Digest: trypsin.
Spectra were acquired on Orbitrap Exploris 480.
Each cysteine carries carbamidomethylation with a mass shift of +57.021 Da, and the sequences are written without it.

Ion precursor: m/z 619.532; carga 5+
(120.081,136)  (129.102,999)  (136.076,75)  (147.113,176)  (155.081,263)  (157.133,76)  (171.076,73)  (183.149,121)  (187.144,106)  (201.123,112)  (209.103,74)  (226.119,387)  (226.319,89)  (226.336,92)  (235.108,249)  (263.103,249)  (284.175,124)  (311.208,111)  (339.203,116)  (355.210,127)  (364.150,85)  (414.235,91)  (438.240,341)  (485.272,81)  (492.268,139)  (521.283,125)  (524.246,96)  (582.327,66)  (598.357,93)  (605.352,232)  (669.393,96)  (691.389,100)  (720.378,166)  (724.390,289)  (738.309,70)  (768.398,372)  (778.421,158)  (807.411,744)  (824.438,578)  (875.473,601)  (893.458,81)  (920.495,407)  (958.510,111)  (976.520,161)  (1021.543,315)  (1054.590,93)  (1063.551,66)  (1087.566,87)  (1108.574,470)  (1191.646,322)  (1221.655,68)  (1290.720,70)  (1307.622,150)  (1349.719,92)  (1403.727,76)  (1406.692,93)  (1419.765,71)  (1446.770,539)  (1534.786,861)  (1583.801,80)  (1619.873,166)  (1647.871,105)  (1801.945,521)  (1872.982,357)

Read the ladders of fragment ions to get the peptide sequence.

For the precursor at m/z 619.532 in charge state 5+, the neutral mass is 3092.624 Da.

y series | from C-terminus | start H2O + H+ (19.018):
y1 147.113: +128.095 = K
y2 284.175: +137.062 = H
y3 355.210: +71.035 = A
y4 492.268: +137.058 = H
y5 605.352: +113.084 = L/I
y6 720.378: +115.026 = D
y7 807.411: +87.033 = S
y8 920.495: +113.084 = L/I
y9 1021.543: +101.048 = T
y10 1108.574: +87.031 = S
y11 1221.655: +113.081 = L/I
y 1349.719: +128.064 = a gap consistent with Q, or A + G
y 1446.770: +97.051 = P
Interval from the last y ion to the full peptide (MH+): 1646.86 = a gap (residues unknown)

b ions: N-terminus first, starting mass one proton (1.007):
b 414.235: +413.228 = a gap (residues unknown)
b 485.272: +71.037 = A
b 598.357: +113.085 = L/I
b 669.393: +71.036 = A
b 1054.590: +385.197 = a gap (residues unknown)
b 1191.646: +137.056 = H
b 1290.720: +99.074 = V
b 1419.765: +129.045 = E
b 1534.786: +115.021 = D
b 1647.871: +113.085 = L/I
b 1801.945: +154.074 = a gap consistent with G + P
b 1872.982: +71.037 = A

Across the two ladders, b 1801.945 to the complement of y 1349.719: 57.03 = G

These singly charged ions give only part of the sequence: [413.228]ALA[385.197]HVEDLPGALSTLSDLHAHK. L stands for leucine or isoleucine, which have the same mass.

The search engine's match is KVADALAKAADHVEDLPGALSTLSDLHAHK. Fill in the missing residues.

KVAD weighs 413.227, for the gap of 413.228.
KAAD weighs 385.196, for the gap of 385.197.
Its calculated mass is 3092.625 Da, and the precursor gives 3092.624.

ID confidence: 0.99
Annotated peaks: y1 at 147.113 | y2 at 284.175 | y3 at 355.210 | y4 at 492.268 | y5 at 605.352 | y6 at 720.378 | y7 at 807.411 | y8 at 920.495 | y9 at 1021.543 | y10 at 1108.574 | y11 at 1221.655 | y13 at 1349.719 | y14 at 1446.770 | b4 at 414.235 | b5 at 485.272 | b6 at 598.357 | b7 at 669.393 | b11 at 1054.590 | b12 at 1191.646 | b13 at 1290.720 | b14 at 1419.765 | b15 at 1534.786 | b16 at 1647.871 | b16++ at 824.438 | b18 at 1801.945 | b19 at 1872.982 | b22++ at 1087.566 | y1-H2O at 129.102 | y17-H2O++ at 893.458 | a16 at 1619.873 | int(PG) at 155.081 | int(LS) at 201.123 | int(HA) at 209.103 | int(PGA) at 226.119 | int(LPGA) at 339.203
Further peaks fit a co-eluting peptide: DFTPSGIAGAFR, charge 2, m/z 619.81; its peaks: b2 at 263.103 | b3 at 364.150 | y5 at 521.283 | y7 at 691.389 | y8 at 778.421 | y9 at 875.473 | y10 at 976.520